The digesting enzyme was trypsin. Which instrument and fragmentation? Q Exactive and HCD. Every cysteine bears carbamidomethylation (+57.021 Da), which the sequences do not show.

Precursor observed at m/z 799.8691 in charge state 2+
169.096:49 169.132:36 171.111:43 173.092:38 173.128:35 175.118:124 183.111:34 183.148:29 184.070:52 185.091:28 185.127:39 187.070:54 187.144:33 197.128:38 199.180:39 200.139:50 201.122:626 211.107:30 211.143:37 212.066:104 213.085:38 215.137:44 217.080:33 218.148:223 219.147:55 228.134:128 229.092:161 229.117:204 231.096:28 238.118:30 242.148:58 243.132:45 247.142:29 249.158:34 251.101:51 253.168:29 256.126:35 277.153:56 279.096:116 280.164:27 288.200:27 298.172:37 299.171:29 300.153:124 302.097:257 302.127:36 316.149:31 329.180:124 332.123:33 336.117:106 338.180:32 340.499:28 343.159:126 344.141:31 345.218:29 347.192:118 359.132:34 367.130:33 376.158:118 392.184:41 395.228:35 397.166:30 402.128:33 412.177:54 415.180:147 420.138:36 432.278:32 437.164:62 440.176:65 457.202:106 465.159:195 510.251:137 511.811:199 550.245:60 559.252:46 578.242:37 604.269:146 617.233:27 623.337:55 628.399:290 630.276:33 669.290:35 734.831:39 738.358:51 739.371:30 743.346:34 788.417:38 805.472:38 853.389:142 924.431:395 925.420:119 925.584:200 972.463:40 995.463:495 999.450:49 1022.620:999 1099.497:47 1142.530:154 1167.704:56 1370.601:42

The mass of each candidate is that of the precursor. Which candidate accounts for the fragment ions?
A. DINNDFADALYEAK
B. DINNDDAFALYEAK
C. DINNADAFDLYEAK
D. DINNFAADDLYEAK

The answer is D.

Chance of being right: 0.99
Annotation: 200.139 y2-H2O, 201.122 a2, 211.107 b2-H2O, 218.148 y2, 229.117 b2, 302.097 int. ADD, 329.180 y3-H2O, 343.159 b3, 344.141 int. DDL, 347.192 y3, 376.158 int. NNF, 415.180 int. ADDL, 440.176 b4-NH3, 457.202 b4, 510.251 y4, 604.269 b5, 623.337 y5, 738.358 y6, 853.389 y7, 924.431 y8, 995.463 y9, 1142.530 y10, 1370.601 y12